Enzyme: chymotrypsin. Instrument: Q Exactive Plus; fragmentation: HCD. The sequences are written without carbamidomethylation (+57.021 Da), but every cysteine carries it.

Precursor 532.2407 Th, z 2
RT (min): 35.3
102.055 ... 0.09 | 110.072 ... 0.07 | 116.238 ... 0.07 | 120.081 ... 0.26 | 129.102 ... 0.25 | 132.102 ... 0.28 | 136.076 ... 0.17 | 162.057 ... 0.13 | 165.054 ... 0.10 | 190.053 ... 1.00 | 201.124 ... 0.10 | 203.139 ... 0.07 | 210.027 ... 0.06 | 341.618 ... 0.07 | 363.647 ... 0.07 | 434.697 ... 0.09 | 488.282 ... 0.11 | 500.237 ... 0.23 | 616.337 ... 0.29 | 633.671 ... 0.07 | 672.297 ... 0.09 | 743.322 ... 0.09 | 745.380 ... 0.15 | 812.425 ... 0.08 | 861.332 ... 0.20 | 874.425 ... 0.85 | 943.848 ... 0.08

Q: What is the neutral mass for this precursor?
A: The expression (m/z − 1.00728) × 2 evaluates to 1062.467 Da.

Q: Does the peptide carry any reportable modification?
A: Yes, this peptide carries acetylation on the N-terminus and oxidation on M1.

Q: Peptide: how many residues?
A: 8 residues long.

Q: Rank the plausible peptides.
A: (ac)-M(ox)EEQREAL, near certain

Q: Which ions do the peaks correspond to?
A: 102.055: imm(E), 132.102: y1, 162.057: a1, 190.053: b1, 203.139: y2, 488.282: y4, 500.237: parent-CH4SO++, 616.337: y5, 745.380: y6, 861.332: b6, 874.425: y7

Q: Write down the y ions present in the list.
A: y1, y2, y4, y5, y6 and y7.

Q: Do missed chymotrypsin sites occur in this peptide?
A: There are none.

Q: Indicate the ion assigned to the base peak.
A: m/z 190.053 is identified as b1, representing the first residue (M), charge 1+.